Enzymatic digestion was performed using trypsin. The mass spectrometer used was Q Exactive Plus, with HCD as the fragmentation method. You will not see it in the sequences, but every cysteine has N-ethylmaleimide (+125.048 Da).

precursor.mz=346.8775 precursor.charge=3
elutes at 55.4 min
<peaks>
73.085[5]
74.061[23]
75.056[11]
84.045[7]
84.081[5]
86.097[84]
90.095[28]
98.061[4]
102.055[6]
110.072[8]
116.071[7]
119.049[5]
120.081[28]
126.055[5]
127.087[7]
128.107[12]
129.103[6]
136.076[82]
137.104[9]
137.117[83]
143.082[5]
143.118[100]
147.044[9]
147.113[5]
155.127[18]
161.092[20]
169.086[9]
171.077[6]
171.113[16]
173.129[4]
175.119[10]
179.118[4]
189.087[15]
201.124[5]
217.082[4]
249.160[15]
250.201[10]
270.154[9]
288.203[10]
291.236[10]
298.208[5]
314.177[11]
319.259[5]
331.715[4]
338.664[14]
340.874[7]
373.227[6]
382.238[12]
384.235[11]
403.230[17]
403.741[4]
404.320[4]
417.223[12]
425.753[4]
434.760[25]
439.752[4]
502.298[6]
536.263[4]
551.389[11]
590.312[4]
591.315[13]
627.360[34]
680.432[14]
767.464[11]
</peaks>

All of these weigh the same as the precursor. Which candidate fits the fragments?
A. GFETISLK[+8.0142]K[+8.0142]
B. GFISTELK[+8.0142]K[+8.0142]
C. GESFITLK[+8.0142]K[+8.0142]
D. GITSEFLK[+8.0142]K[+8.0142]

D, that is, GITSEFLK[+8.0142]K[+8.0142]. Matched fragment ions of the b and y series: 3 for A, 3 for B, 3 for C and 9 for D.

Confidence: confident, 99%
Ion assignments: 155.13 (y1 +K[+8.0142]), 291.24 (y2 +K[+8.0142]), 404.32 (y3 +L), 551.39 (y4 +F), 680.43 (y5 +E), 767.46 (y6 +S), 384.24 (y6^2+), 434.76 (y7^2+ +T), 171.11 (b2 +GI), 137.12 (y1-H2O), 331.72 (y5-H2O^2+), 425.75 (y7-H2O^2+), 143.12 (a2), 340.87 (prec-H2O^3+), 74.06 (imm. T), 84.05 (imm. E-H2O), 86.10 (imm. L/I), 102.06 (imm. E), 120.08 (imm. F)